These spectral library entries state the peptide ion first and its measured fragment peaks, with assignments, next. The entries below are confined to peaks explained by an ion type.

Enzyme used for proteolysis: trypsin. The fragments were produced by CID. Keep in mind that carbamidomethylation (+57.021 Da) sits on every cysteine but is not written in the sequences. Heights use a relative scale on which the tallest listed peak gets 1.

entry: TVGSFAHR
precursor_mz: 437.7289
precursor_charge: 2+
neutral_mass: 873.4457
mz: [120.079,173.129,201.123,258.142,312.180,337.670,345.173,383.209,387.201,657.315,674.335]
y: [0.038,1.000,0.234,0.202,0.091,0.191,0.150,0.100,0.023,0.109,0.710]
ion: ["F immonium","a2","b2","b3","y2","y6^2+","b4","y3","y7^2+","y6-NH3","y6"]
Chance of being right: 0.99